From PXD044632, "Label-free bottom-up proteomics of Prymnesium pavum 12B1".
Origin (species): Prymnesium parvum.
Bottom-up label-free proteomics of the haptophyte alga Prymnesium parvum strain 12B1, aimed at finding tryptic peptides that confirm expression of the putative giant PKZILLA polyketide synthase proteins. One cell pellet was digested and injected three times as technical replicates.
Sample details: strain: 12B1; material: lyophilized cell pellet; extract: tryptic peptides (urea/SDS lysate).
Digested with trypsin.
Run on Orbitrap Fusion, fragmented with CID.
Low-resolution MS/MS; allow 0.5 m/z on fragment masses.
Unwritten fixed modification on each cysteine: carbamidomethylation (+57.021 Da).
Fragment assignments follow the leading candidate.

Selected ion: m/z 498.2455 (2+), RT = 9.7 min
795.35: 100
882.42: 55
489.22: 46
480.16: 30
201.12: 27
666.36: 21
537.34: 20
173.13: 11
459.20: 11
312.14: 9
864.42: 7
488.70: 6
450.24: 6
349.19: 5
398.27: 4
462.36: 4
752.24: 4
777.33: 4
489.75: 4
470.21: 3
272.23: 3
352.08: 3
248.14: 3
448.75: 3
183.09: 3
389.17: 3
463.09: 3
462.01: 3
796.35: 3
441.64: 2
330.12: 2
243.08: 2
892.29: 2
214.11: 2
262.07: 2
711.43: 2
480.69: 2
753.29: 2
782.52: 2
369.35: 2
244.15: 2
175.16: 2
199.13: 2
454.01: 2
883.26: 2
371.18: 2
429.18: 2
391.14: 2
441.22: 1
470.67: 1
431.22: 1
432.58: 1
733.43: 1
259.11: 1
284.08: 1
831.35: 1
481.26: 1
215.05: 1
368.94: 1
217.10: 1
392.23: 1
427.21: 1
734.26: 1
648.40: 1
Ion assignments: 173.13 [a2], 183.09 [b2-H2O], 201.12 [b2], 248.14 [y2], 312.14 [b3-H2O], 330.12 [b3], 349.19 [y3], 398.27 [y7++], 450.24 [y4], 459.20 [b4], 489.22 [p-H2O++], 537.34 [y5], 666.36 [y6], 777.33 [y7-H2O], 795.35 [y7], 796.35 [y7 13C], 864.42 [y8-H2O], 882.42 [y8], 883.26 [y8 13C]
Top hit: ISEESTTTK
Assignment confidence: firm
Modifications: none
Calculated mass: 994.4819 Da
Precursor error: -5.4 ppm
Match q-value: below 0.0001
Protein's organism: Prymnesium parvum
Residues whose order the peaks leave open: T8-K9